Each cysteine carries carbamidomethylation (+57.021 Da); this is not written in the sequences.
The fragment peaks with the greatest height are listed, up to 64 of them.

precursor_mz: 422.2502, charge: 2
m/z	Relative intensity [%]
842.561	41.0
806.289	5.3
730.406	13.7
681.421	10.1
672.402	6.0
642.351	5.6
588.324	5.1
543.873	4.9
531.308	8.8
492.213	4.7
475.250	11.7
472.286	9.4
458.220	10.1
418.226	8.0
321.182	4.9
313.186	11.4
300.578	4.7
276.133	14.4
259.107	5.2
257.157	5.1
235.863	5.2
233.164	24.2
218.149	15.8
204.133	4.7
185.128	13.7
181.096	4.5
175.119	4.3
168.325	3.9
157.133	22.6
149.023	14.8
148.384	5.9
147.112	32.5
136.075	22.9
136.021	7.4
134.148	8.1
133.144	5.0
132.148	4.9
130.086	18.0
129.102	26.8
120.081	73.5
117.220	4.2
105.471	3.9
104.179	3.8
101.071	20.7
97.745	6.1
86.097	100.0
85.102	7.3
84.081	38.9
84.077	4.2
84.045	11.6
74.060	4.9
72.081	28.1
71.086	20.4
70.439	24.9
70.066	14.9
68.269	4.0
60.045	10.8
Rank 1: LAQLAEAK (firm)
Elemental formula: C37H66N10O12
Calculated mass: 842.4862 Da
Error: -0.4 ppm
Intensity explained: 43%
Backbone bonds with an ion: 6 of 7
Protein match: Acetyl-coenzyme A carboxylase carboxyl transferase subunit beta (accD, A5FJY2)
Order taken from the database: A5-E6
Ions assigned: 84.045 is imm E-H2O | 84.081 is imm K-NH3 | 86.097 is imm L/I | 101.071 is imm Q | 129.102 is y1-H2O | 130.086 is y1-NH3 | 147.112 is y1 | 157.133 is a2 | 185.128 is b2 | 218.149 is y2 | 257.157 is y5-H2O++ | 313.186 is b3 | 321.182 is y6-H2O++ | 418.226 is y4 | 531.308 is y5 | 730.406 is y7

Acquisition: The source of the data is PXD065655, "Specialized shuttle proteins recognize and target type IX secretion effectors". Sample species: Flavobacterium johnsoniae. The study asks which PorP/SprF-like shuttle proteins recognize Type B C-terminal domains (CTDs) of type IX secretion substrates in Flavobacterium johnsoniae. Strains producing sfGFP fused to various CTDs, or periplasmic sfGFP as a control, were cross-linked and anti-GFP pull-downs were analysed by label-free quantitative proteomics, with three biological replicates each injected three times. Experimental condition: strain: CJ1827 (streptomycin-resistant derivative of ATCC 17061); material: cell lysate; medium: Casitone Yeast Extract (CYE); extract: anti-GFP co-immunoprecipitation after DSSO cross-linking. Proteins were cut into peptides with trypsin. Recorded on Q Exactive Plus. The software merged each recognised isotope cluster into one peak at charge 1.